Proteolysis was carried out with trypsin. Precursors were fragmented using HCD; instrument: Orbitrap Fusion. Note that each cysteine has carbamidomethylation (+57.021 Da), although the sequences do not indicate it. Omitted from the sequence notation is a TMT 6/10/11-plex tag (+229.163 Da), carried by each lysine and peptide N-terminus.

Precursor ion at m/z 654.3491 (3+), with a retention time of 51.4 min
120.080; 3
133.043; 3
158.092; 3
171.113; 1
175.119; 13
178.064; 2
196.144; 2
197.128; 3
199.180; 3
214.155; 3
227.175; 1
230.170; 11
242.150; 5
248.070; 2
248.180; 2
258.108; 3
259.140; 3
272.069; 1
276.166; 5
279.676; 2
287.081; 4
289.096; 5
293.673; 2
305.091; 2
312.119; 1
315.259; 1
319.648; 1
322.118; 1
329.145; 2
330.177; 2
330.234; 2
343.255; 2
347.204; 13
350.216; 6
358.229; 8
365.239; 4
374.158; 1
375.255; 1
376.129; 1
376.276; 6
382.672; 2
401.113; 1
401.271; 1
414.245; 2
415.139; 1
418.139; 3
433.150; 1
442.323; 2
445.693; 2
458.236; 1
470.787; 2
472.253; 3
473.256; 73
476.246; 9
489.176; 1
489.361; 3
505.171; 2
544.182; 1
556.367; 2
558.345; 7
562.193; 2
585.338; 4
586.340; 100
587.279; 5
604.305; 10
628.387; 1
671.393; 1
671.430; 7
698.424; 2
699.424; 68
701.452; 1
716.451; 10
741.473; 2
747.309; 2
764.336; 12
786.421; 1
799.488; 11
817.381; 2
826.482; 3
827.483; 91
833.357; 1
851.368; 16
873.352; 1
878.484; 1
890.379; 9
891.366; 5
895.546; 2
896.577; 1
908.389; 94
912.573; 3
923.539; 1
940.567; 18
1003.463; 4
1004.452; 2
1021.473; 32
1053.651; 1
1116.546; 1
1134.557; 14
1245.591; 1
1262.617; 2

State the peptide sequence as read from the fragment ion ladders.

The uncharged mass of the precursor at m/z 654.3491 (3+) is 1960.025 Da.

y-ion series, C-terminus onward, starting at 19.018 (water plus a proton):
y1 175.119: +156.101 = R
y2 276.166: +101.047 = T
y3 347.204: +71.038 = A
y4 476.246: +129.042 = E
y5 604.305: +128.059 = Q
y6 764.336: +160.031 = C(+57.02)
y7 851.368: +87.032 = S
y8 908.389: +57.021 = G
y9 1021.473: +113.084 = L/I
y10 1134.557: +113.084 = L/I
y11 1262.617: +128.060 = Q
Going from the last y ion to the whole peptide (MH+): 698.42 = a gap, left open

b ions read from the N-terminal end; the starting point is a proton (1.007):
b1 358.229: +357.222 = Q with the terminal +229.16
b2 473.256: +115.027 = D
b3 586.340: +113.084 = L/I
b4 699.424: +113.084 = L/I
b5 827.483: +128.059 = Q
b6 940.567: +113.084 = L/I
b7 1053.651: +113.084 = L/I

The spectrum matches QDLLQLLGSCQEATR, whose calculated mass is 1960.025 Da. Note that the steps do not separate L from I.

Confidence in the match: 99%
Peaks accounted for: y1 = 175.119; y2 = 276.166; y3 = 347.204; y4 = 476.246; y5 = 604.305; y6 = 764.336; y6^2 = 382.672; y7 = 851.368; y8 = 908.389; y9 = 1021.473; y10 = 1134.557; y11 = 1262.617; b1 = 358.229; b2 = 473.256; b3 = 586.340; b4 = 699.424; b5 = 827.483; b6 = 940.567; b7 = 1053.651; y1-17 = 158.092; y2-17 = 259.140; y3-17 = 330.177; y4-18 = 458.236; y5-17 = 587.279; y6-17 = 747.309; y6-17^2 = 374.158; y7-18 = 833.357; y8-18 = 890.379; y8-17 = 891.366; y8-18^2 = 445.693; y9-18 = 1003.463; y9-17 = 1004.452; y10-18 = 1116.546; y11-17 = 1245.591; b6-17 = 923.539; a1 = 330.234; a3 = 558.345; a4 = 671.430; a5 = 799.488; a6 = 912.573; internal LG = 171.113; internal LL-28 = 199.180; internal LQ-28 = 214.155; internal LL = 227.175; internal LQ = 242.150; internal SC = 248.070; internal QE = 258.108; internal GSC-18 = 287.081; internal CQ = 289.096; internal GSC = 305.091; internal QEA = 329.145; internal SCQ = 376.129; internal CQE = 418.139; internal GSCQ = 433.150; internal CQEA = 489.176; internal SCQE = 505.171; imm. C(cam) = 133.043; whole tag = 230.170